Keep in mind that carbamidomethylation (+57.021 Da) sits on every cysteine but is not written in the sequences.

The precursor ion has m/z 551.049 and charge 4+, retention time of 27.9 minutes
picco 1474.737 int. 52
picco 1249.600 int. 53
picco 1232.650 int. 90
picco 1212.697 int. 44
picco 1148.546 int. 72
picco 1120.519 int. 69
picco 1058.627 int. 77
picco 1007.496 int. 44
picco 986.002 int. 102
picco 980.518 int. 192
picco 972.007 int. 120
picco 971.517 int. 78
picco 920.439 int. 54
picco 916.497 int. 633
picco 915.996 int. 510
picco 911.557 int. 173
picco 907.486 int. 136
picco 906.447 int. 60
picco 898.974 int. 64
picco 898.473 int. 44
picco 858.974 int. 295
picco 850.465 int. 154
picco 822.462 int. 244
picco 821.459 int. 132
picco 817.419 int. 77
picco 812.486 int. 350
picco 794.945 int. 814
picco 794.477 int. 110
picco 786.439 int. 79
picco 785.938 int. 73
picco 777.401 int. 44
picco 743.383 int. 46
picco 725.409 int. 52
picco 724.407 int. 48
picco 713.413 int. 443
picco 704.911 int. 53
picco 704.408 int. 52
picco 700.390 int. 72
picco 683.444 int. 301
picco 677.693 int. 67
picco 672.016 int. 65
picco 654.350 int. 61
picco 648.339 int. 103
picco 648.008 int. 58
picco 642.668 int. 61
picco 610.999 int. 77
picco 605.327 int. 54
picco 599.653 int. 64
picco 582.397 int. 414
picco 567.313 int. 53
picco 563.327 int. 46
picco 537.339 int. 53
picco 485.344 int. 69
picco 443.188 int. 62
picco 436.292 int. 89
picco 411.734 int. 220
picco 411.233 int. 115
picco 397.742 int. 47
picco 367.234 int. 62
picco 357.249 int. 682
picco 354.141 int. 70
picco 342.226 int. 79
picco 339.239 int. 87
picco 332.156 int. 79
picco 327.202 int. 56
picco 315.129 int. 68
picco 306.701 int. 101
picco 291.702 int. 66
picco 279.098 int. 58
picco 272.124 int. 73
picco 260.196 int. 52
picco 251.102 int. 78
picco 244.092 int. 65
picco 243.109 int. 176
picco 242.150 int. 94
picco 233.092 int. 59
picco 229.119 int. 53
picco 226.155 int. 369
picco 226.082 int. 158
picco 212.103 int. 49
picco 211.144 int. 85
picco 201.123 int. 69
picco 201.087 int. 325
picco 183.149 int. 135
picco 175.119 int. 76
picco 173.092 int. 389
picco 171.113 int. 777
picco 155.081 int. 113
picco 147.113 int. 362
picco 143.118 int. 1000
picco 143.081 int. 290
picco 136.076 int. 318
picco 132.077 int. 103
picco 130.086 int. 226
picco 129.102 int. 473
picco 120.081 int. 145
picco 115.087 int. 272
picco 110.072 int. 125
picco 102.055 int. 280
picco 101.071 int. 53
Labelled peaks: {"147.113": "y1 +K", "260.196": "y2 +I", "357.249": "y3 +P", "485.344": "y4 +K", "582.397": "y5 +P", "291.702": "y5++", "683.444": "y6 +T", "342.226": "y6++", "812.486": "y7 +E", "911.557": "y8 +V", "1058.627": "y9 +F", "1212.697": "y11 +GP", "713.413": "y13++ +GR", "794.945": "y14++ +Y", "858.974": "y15++ +Q", "915.996": "y16++ +N", "610.999": "y16+++", "980.518": "y17++ +E", "677.693": "y18+++ +A", "171.113": "b2 +VA", "242.150": "b3 +A", "129.102": "y1-H2O", "130.086": "y1-NH3", "339.239": "y3-H2O", "794.477": "y7-H2O", "397.742": "y7-H2O++", "704.408": "y13-H2O++", "785.938": "y14-H2O++", "786.439": "y14-NH3++", "850.465": "y15-NH3++", "907.486": "y16-NH3++", "971.517": "y17-H2O++", "972.007": "y17-NH3++", "143.118": "a2", "115.087": "internal-AA-CO", "143.081": "internal-AA", "155.081": "internal-GP", "173.092": "internal-AE-CO", "183.149": "internal-PI-CO", "201.087": "internal-AE", "201.123": "internal-VE-CO", "211.144": "internal-PI", "226.082": "internal-EN-H2O", "226.155": "internal-PK", "229.119": "internal-VE", "243.109": "internal-NQ", "244.092": "internal-EN", "272.124": "internal-AAE", "315.129": "internal-AEN", "327.202": "internal-TPK", "436.292": "internal-PKPI", "443.188": "internal-AENQ", "101.071": "imm. Q", "102.055": "imm. E", "120.081": "imm. F", "136.076": "imm. Y", "704.911": "y13-H2O++ 13C", "916.497": "y16++ 13C"}
Putative peptide: VAAENQYGRGPFVETPKPIK [0.99]
Modifications: none | Elemental formula: C100H157N27O29 | Intensity explained: 80% | Bonds covered: 16 of 19 | Protein's organism: Homo sapiens | Precursor neutral mass: 2200.167 Da | Order not shown by the fragments: V1-A2, G8-R9, G10-P11

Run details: Sample species: Homo sapiens. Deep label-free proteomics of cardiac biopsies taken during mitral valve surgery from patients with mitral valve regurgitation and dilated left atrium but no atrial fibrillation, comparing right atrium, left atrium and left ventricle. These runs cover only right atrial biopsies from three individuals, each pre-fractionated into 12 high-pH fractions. The sample: material: right atrium biopsy; clinical group: mitral valve regurgitation; fraction: 6. The proteins underwent trypsin digestion. Instrument: Q Exactive; fragmentation: HCD.